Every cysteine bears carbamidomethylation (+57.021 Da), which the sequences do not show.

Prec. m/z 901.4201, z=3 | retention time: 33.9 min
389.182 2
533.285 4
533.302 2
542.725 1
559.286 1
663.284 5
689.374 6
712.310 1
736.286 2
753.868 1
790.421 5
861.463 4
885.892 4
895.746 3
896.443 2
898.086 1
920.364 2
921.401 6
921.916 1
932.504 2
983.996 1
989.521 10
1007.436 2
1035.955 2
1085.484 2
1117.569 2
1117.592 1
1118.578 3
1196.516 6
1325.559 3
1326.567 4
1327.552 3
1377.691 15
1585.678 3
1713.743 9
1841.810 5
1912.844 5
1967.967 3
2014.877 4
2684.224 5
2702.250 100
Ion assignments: 533.285 -> y5, 689.374 -> y7 +GV, 790.421 -> y8 +T, 861.463 -> y9 +A, 932.504 -> y10 +A, 989.521 -> y11 +G, 1117.569 -> y12 +Q, 559.286 -> y12 2+, 1377.691 -> y14 +PY, 753.868 -> y15 2+ +E, 983.996 -> y19 2+, 736.286 -> b6, 920.364 -> b8 +PS, 1196.516 -> b10 +YI, 1325.559 -> b11 +E, 663.284 -> b11 2+, 1585.678 -> b13 +PY, 1713.743 -> b14 +Q, 885.892 -> b15 2+ +G, 1841.810 -> b16 +A, 921.401 -> b16 2+, 1912.844 -> b17 +A, 1007.436 -> b18 2+ +T, 1035.955 -> b19 2+ +G, 1085.484 -> b20 2+ +V, 895.746 -> prec-NH3 3+, 2702.250 -> prec, 389.182 -> int(PYQ), 1326.567 -> b11 13C
Call: MESHNHPSYIEPYQGAATGVGGIMR
ID confidence: 99%
Modified residues: none
Elemental formula: C116H176N34O37S2
Precursor mass error: +0.3 ppm
Backbone bonds with an ion: 12 of 24
From protein: Phosphoribosylformylglycinamidine synthase subunit PurL (purL, Q9A5F0)
Location: 95-119
Residues whose order the peaks leave open: M1-H6, P7-S8, Y9-I10, P12-Y13, G21-R25

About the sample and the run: The sample was obtained from Caulobacter vibrioides NA1000. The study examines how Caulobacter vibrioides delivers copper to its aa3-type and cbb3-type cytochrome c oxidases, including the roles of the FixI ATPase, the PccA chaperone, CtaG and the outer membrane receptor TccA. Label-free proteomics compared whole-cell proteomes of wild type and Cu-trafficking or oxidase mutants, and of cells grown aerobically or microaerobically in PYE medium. Sample conditions: strain: NA1000; material: whole cells. The protein sample was treated with trypsin for digestion. MS used: timsTOF Pro.